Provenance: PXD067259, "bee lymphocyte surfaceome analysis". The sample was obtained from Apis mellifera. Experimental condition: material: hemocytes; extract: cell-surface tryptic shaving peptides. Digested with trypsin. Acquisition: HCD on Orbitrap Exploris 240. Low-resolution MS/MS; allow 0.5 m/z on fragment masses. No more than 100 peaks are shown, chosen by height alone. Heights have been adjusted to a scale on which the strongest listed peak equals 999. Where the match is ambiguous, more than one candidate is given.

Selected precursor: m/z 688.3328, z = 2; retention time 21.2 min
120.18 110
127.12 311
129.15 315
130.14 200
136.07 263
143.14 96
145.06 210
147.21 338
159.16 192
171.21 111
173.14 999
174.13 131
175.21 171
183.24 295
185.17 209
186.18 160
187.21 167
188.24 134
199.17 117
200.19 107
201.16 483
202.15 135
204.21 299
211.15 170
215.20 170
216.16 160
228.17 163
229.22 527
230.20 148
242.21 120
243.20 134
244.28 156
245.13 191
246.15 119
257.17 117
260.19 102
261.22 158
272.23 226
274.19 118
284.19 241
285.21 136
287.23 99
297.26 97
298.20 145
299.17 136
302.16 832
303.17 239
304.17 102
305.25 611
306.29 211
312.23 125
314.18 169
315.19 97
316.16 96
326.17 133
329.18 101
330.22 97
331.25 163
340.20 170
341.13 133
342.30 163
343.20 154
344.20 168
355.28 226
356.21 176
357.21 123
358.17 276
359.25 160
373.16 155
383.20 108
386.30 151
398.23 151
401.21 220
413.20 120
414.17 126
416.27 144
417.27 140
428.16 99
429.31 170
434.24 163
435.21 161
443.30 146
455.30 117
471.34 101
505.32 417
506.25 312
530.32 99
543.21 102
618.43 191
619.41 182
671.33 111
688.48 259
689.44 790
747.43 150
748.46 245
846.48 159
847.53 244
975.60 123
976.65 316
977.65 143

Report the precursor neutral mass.
Neutral mass = 2 × (m/z − 1.00728) = 1374.651 Da.

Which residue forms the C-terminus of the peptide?
That is lysine (K).

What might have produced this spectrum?
GDEVEVEIAETGK
Posterior probability: 0.99

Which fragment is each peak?
129.15 y1-H2O
145.06 a2
147.21 y1
173.14 b2
187.21 y2-NH3
204.21 y2
274.19 a3
284.19 b3-H2O
287.23 y3-H2O
302.16 b3
305.25 y3
383.20 b4-H2O
401.21 b4
416.27 y4-H2O
434.24 y4
505.32 y5
530.32 b5
618.43 y6
747.43 y7
846.48 y8
975.60 y9

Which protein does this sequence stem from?
Myosin heavy chain, non-muscle isoform X1 (412092, A0A7M7GY82), residues 59 to 71.

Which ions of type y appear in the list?
y1, y2, y3, y4, y5, y6, y7, y8 and y9.

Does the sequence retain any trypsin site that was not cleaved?
It has none.